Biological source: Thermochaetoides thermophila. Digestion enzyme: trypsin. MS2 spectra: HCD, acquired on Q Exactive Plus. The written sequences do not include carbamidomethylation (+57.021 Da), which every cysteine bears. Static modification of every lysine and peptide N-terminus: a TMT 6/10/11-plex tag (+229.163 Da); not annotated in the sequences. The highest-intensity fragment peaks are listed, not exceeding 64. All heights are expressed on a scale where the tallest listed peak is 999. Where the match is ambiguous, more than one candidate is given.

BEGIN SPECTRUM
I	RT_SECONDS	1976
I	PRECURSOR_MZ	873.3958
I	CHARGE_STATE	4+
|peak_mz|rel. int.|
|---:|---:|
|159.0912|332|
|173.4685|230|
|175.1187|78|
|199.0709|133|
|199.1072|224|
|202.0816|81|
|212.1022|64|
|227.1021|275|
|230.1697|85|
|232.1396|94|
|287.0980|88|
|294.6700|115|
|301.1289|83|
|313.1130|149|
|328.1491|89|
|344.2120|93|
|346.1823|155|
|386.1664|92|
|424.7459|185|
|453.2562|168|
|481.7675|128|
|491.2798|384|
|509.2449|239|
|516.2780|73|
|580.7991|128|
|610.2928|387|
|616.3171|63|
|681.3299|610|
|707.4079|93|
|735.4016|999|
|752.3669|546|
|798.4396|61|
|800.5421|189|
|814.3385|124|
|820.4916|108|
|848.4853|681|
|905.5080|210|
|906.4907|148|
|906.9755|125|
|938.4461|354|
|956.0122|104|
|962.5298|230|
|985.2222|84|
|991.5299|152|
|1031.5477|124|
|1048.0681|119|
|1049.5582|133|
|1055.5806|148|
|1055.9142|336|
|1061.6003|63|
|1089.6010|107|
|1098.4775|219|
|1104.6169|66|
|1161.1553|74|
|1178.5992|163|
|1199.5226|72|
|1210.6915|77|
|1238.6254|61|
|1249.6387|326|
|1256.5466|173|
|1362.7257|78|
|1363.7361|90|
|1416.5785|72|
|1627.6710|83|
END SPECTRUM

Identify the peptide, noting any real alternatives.
#1 NFPFIGGSEAIGGWNSPNCGTCWAATYNGR: 90%

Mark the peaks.
175.1187 (y1+) | 232.1396 (y2+) | 346.1823 (y3+) | 509.2449 (y4+) | 610.2928 (y5+) | 681.3299 (y6+) | 752.3669 (y7+) | 938.4461 (y8+) | 1098.4775 (y9+) | 1199.5226 (y10+) | 1256.5466 (y11+) | 1416.5785 (y12+) | 1627.6710 (y14+) | 814.3385 (y14++) | 344.2120 (b1+) | 491.2798 (b2+) | 735.4016 (b4+) | 848.4853 (b5+) | 905.5080 (b6+) | 962.5298 (b7+) | 1049.5582 (b8+) | 1178.5992 (b9+) | 1249.6387 (b10+) | 1362.7257 (b11+) | 1031.5477 (b8-H2O+) | 707.4079 (a4+) | 820.4916 (a5+) | 202.0816 (NS internal) | 212.1022 (PN internal) | 301.1289 (WN internal) | 159.0912 (imm. W) | 230.1697 (cleaved tag) | 1363.7361 (b11+ iso1)

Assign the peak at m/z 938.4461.
The signal at m/z 938.4461 is annotated y8+: the last 8 residues (WAATYNGR), charge 1+.

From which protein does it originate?
Uncharacterized protein (CTHT_0068470, G0SH28, Chaetomium thermophilum), residues 60 to 89.

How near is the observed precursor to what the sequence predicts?
The computed m/z is 873.4028; the error is therefore -8.0 ppm.